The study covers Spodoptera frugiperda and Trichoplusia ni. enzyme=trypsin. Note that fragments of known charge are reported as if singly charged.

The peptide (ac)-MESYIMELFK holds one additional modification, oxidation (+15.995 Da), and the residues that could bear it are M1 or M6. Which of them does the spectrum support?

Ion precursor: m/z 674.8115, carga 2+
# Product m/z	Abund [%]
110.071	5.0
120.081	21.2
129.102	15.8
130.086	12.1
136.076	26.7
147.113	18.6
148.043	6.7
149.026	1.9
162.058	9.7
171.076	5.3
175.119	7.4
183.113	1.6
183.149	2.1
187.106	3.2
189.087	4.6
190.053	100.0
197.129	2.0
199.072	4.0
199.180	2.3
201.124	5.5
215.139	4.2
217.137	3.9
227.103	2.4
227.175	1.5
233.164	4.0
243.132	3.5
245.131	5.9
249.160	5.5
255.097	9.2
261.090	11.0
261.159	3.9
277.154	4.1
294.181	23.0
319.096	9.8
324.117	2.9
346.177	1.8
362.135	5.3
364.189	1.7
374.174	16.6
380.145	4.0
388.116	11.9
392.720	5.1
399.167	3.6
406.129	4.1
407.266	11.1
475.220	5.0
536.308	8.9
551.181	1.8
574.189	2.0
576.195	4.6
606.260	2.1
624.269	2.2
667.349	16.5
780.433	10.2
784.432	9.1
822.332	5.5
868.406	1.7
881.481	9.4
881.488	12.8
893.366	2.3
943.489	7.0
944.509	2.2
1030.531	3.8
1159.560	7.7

Putting the modification on M1 matches b1 at 190.053, y5 at 667.349 and y6 at 780.433; putting it on M6 does not. Assigned site M1: (ac)-M(ox)ESYIMELFK.

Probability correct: 99%
Fragment annotation:
147.113 y1
294.181 y2
407.266 y3
536.308 y4
667.349 y5
780.433 y6
943.489 y7
1030.531 y8
1159.560 y9
190.053 b1
319.096 b2
406.129 b3
129.102 y1-H2O
130.086 y1-NH3
277.154 y2-NH3
255.097 b2-CH4SO
388.116 b3-H2O
551.181 b4-H2O
162.058 a1
215.139 EL-CO internal
217.137 IM-CO internal
233.164 LF-CO internal
243.132 EL internal
245.131 IM internal
261.090 ME internal
261.159 LF internal
346.177 SYI-H2O internal
362.135 ESY-H2O internal
364.189 SYI internal
374.174 IME internal
380.145 ESY internal
120.081 imm F
136.076 imm Y